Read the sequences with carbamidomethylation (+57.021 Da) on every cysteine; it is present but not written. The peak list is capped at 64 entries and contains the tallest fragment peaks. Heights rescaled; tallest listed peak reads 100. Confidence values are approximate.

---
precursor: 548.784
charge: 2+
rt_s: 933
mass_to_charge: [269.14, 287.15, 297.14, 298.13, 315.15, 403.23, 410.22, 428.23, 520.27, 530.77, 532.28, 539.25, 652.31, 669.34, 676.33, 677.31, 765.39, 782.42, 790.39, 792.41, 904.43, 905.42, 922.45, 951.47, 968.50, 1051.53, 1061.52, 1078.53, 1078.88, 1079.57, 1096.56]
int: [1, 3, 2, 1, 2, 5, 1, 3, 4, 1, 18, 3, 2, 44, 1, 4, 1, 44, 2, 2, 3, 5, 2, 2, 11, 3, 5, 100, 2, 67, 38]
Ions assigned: 403.23 is y3+; 532.28 is y4+; 669.34 is y5+; 782.42 is y6+; 968.50 is y7+; 315.15 is b2+; 428.23 is b3+; 922.45 is b7+; 652.31 is y5-NH3+; 765.39 is y6-NH3+; 951.47 is y7-NH3+; 297.14 is b2-H2O+; 410.22 is b3-H2O+; 676.33 is b5-H2O+; 677.31 is b5-NH3+; 790.39 is b6-NH3+; 904.43 is b7-H2O+; 905.42 is b7-NH3+; 287.15 is a2+; 1096.56 is parent+
Likeliest peptide: QWLHEIDR (0.99)
Modified residues: none
Elemental formula: C49H73N15O14
Matched intensity: 51%
Bond coverage: 6 of 7
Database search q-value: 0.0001
Neutral mass: 1095.553 Da

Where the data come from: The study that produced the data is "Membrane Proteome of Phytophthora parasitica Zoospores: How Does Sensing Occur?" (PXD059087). Source species: Phytophthora nicotianae. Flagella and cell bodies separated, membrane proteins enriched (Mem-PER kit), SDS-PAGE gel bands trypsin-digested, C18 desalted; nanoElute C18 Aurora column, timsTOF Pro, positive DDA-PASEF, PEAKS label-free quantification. Conditions of this sample: material: zoospore flagella membrane fraction; time: zoospore stage; medium: V8 liquid medium, then 2% water agar for 7 days, zoospores released in water; extract: membrane-enriched (Mem-PER), SDS-PAGE gel band in-gel tryptic digest. Protease for the digest: trypsin. Which instrument? timsTOF Pro.